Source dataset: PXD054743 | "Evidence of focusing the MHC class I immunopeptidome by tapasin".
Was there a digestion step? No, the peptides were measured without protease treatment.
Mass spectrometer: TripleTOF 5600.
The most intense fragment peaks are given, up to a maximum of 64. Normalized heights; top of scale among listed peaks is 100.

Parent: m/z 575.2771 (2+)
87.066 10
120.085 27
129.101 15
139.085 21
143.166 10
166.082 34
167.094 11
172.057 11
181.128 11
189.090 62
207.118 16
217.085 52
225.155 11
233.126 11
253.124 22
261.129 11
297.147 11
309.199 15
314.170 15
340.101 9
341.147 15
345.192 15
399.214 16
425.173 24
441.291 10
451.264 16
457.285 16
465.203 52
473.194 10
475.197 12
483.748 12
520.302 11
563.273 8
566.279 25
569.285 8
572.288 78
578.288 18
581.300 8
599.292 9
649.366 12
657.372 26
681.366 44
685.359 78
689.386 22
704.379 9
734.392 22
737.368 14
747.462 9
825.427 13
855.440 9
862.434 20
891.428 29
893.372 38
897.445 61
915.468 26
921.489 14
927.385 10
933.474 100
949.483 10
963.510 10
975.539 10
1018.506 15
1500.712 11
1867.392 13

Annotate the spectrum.
253.124 is y_2+ +SF, 465.203 is y_4+ +PD, 578.288 is y_5+ +L, 734.392 is y_6+ +R, 862.434 is y_7+ +Q, 933.474 is y_8+ +A, 217.085 is b_2+ +SE, 572.288 is b_5+ +AQR, 685.359 is b_6+ +L, 897.445 is b_8+ +PD, 915.468 is y_8-H2O+, 483.748 is b_9-H2O++, 189.090 is a_2+, 657.372 is a_6+, 566.279 is p-H2O++, 120.085 is immonium F

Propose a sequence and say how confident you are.
1) SEAQRLPDSF (confidence 0.90)

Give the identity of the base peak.
The peak at m/z 933.474 belongs to y_8+, i.e. the last 8 residues (AQRLPDSF), charge 1+.

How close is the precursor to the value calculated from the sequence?
Calculation gives m/z 575.2804, hence an error of -5.7 ppm.

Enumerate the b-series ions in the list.
b2, b5, b6 and b8.